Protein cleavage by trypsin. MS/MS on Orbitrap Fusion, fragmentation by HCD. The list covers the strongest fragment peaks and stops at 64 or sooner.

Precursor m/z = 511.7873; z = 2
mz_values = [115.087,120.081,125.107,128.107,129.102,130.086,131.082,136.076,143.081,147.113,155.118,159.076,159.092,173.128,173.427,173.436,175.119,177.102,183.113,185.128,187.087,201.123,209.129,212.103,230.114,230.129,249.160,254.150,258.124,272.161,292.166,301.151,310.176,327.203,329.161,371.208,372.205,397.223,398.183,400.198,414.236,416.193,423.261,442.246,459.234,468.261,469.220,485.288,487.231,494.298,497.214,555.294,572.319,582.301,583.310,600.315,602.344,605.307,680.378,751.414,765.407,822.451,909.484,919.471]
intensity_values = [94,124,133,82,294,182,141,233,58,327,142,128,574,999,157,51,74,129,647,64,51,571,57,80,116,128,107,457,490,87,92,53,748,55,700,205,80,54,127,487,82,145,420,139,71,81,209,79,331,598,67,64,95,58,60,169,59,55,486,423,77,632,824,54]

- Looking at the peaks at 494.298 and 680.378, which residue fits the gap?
  Peak-to-peak difference 186.080; matches tryptophan (W), residue mass 186.079.

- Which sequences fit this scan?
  {"LSAAWALYK": "high, 99%"}

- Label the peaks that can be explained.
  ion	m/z
internal-AA-CO	115.087
y1-H2O	129.102
y1-NH3	130.086
internal-SA-CO	131.082
Imm-Y	136.076
internal-AA	143.081
y1	147.113
internal-SA	159.076
Imm-W	159.092
a2	173.128
b2-H2O	183.113
internal-AL	185.128
b2	201.123
internal-SAA-H2O	212.103
internal-SAA	230.114
internal-AW-CO	230.129
b3-H2O	254.150
internal-AW	258.124
b3	272.161
y2-H2O	292.166
y2	310.176
internal-AAW	329.161
internal-WAL	371.208
internal-AAWA	400.198
internal-SAAW	416.193
y3	423.261
internal-AWAL	442.246
y4	494.298
a6	572.319
b6-H2O	582.301
b6	600.315
y5	680.378
y6	751.414
y7	822.451
y8	909.484

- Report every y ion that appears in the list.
  y1, y2, y3, y4, y5, y6, y7 and y8.

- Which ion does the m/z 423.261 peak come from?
  The peak at m/z 423.261 is the ion y3, which here means the last 3 residues (LYK), charge 1+.